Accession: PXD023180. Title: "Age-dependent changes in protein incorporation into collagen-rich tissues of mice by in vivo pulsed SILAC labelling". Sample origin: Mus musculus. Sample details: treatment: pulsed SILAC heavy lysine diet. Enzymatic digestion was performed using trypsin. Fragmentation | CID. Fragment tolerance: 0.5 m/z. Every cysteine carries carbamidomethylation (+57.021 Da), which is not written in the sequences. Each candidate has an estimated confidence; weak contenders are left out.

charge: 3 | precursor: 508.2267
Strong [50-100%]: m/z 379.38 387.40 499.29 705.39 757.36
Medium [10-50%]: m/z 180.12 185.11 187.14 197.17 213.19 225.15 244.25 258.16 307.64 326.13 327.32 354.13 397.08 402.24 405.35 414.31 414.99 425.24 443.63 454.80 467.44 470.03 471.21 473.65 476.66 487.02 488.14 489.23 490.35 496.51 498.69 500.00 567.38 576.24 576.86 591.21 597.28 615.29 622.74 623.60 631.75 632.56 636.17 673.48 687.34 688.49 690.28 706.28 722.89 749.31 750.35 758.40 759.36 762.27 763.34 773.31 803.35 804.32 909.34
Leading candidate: LM(ox)ESHGFEEYMK(+6)
Match confidence: 50%
Matched peaks:
b5++	307.64
y9++	567.38
y4	576.24
y10++	631.75
y5-H2O	687.34
y5 or y11++	705.39
y7	909.34